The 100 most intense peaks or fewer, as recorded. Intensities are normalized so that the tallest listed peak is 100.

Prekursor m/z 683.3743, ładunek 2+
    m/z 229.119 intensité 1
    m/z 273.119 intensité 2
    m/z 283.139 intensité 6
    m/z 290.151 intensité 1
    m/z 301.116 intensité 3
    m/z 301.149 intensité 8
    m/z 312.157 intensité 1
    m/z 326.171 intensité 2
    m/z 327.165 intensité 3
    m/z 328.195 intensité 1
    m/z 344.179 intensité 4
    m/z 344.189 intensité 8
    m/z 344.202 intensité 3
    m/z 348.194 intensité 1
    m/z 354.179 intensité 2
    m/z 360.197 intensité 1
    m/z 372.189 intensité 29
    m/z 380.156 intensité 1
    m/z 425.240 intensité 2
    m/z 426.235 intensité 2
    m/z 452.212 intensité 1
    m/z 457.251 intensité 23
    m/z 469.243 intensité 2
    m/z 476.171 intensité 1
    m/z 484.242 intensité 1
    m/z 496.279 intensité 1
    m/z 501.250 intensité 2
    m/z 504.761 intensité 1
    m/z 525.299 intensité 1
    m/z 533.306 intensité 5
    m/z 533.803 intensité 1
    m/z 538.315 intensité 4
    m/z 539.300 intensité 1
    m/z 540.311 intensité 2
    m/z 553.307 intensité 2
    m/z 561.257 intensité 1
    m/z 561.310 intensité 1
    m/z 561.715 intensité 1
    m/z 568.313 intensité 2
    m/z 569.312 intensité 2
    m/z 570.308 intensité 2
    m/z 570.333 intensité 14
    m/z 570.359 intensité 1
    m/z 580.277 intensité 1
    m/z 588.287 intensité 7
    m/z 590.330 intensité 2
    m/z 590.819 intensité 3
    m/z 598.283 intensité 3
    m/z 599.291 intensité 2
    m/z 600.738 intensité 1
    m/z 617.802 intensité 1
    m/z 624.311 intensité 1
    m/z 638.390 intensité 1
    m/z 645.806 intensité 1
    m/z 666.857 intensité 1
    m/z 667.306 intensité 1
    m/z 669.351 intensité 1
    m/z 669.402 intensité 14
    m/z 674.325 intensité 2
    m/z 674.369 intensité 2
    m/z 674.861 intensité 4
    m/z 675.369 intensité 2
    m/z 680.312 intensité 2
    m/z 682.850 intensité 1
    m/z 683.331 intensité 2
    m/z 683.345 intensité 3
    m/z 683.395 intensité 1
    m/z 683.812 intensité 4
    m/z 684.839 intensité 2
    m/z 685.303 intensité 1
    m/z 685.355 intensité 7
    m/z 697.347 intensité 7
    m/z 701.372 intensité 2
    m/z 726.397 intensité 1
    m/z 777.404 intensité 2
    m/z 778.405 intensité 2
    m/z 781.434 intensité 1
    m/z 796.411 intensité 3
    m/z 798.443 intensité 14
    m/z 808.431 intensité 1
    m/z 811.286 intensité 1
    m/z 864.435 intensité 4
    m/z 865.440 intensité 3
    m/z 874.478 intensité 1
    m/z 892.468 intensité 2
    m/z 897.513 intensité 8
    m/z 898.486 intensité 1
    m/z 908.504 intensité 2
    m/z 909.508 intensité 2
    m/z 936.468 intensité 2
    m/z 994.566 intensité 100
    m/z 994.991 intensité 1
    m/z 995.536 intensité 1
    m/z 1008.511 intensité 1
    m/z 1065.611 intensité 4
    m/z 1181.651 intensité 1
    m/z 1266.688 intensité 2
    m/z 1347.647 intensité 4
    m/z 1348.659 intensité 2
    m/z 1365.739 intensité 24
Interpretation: VSNAPVEVLPNAR, probability 99%
Modifications: none; Elemental formula: C59H100N18O19; Calculated mass: 1364.7412 Da; Backbone bonds with an ion: 10 of 12; Protein's organism: Akkermansia muciniphila; Observed mass: 1364.734 Da
Ion assignments:
360.197 → y(3)
457.251 → y(4)
570.333 → y(5)
669.402 → y(6)
798.443 → y(7)
897.513 → y(8)
994.566 → y(9)
1065.611 → y(10)
533.306 → y(10)(2+)
590.330 → y(11)(2+)
1266.688 → y(12)
301.149 → b(3)
372.189 → b(4)
469.243 → b(5)
568.313 → b(6)
697.347 → b(7)
796.411 → b(8)
553.307 → y(5)-NH3
781.434 → y(7)-NH3
283.139 → b(3)-H2O
354.179 → b(4)-H2O
452.212 → b(5)-NH3
680.312 → b(7)-NH3
892.468 → b(9)-NH3
344.189 → a(4)
540.311 → a(6)
669.351 → a(7)
674.369 → precursor-H2O(2+)
674.861 → precursor-NH3(2+)
1365.739 → precursor
229.119 → int VE
273.119 → int SNA
326.171 → int PVE
425.240 → int PVEV
533.803 → y(10)(2+)+i
569.312 → b(6)+i

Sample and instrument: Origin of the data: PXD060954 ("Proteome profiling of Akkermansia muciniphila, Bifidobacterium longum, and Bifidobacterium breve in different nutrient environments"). Organism: Akkermansia muciniphila ATCC BAA-835. Sample conditions: strain: ATCC BAA-835; treatment: monoculture; medium: BHI base medium; material: cell pellet; time: 24 h. Proteins were proteolysed with trypsin. Note that the instrument was timsTOF Pro.